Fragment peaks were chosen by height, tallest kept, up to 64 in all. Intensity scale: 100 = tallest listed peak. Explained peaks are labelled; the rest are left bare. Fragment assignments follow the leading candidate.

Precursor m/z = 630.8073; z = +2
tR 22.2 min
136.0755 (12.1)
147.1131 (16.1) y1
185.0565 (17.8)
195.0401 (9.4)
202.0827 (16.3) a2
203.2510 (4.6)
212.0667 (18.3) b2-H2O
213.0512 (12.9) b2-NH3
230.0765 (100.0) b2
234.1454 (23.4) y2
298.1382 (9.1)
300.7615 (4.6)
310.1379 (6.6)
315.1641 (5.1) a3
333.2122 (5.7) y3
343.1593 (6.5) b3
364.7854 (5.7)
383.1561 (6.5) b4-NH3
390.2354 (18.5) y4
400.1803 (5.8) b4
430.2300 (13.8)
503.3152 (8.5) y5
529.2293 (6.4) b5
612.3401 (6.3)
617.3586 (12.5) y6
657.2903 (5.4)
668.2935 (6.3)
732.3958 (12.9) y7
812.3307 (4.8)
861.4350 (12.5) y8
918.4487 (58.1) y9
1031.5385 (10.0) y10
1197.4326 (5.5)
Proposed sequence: DNIGEDNLGVSK
Probability correct: 99%
Modified residues: none | Formula: C51H85N15O22 | Calculated mass: 1259.5994 Da | Matched intensity: 76% | Order not fixed by the main ion series: D1-N2

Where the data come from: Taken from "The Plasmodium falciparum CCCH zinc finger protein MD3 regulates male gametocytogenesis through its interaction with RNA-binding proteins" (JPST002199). Digested with trypsin. Peptide fragmentation: HCD.